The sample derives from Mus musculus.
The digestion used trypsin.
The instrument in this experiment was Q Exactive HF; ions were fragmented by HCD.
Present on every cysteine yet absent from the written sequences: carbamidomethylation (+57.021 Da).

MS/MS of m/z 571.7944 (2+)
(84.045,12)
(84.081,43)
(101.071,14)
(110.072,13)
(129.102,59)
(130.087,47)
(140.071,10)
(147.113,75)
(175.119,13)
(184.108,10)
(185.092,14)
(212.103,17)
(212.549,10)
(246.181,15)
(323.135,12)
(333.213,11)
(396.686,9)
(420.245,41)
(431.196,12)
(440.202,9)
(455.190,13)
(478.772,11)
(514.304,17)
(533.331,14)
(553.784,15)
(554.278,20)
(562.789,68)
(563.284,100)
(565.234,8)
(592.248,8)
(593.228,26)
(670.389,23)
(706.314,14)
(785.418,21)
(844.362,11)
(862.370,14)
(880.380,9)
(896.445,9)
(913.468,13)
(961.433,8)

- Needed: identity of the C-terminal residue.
  Lysine (K)

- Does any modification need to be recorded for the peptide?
  None to report.

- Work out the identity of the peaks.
  147.11 y1 +K | 246.18 y2 +V | 333.21 y3 +S | 420.25 y4 +S | 533.33 y5 +I | 670.39 y6 +H | 785.42 y7 +D | 913.47 y8 +Q | 129.10 y1-H2O | 130.09 y1-NH3 | 896.45 y8-NH3 | 212.10 b2-H2O | 455.19 b4-H2O | 592.25 b5-H2O | 593.23 b5-NH3 | 706.31 b6-NH3 | 396.69 b7-H2O(2+) | 880.38 b8-NH3 | 440.20 b8-H2O(2+) | 101.07 a1 | 562.79 prec-H2O(2+) | 563.28 prec-NH3(2+) | 84.05 immonium Q-NH3 | 84.08 immonium K-NH3 | 110.07 immonium H

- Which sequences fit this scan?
  QTQDHISSVK 99%

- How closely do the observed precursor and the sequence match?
  From the calculated m/z, 571.7937, an error of +1.3 ppm follows.